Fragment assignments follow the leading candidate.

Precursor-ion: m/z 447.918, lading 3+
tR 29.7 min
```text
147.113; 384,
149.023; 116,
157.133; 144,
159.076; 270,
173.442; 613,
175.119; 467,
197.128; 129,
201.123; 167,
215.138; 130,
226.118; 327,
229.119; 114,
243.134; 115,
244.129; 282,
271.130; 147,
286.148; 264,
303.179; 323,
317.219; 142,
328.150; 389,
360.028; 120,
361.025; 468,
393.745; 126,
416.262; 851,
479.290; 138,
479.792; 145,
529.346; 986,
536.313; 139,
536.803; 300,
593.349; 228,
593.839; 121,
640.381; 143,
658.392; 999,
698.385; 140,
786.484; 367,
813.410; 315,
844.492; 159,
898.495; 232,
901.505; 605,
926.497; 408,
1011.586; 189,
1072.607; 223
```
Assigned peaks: [(175.119, "y1 +R"), (303.179, "y2 +Q"), (416.262, "y3 +L"), (529.346, "y4 +I"), (658.392, "y5 +E"), (786.484, "y6 +K"), (393.745, "y6++"), (901.505, "y7 +D"), (536.313, "y9++ +GI"), (271.130, "b2 +(+42.01)-ID"), (328.150, "b3 +G"), (286.148, "y2-NH3"), (640.381, "y5-H2O"), (243.134, "a2"), (201.123, "internal ID-CO"), (229.119, "internal ID"), (244.129, "internal DK")]
Matches: {"(+42.01)-IDGIDKEILQR": 0.85}
Bond coverage: 9 of 10 | Protein: Polyribonucleotide nucleotidyltransferase (pnp, Q18BI4) | Position in protein: 513-523 | Neutral mass: 1340.732 Da

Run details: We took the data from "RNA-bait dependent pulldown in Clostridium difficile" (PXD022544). Species sampled: Clostridioides difficile 630. Conditions of this sample: strain: 630; material: cell lysate; extract: RNA-bait pull-down eluate (streptavidin beads). The protein sample was treated with trypsin for digestion. MS instrument: Orbitrap Fusion | fragmentation: HCD.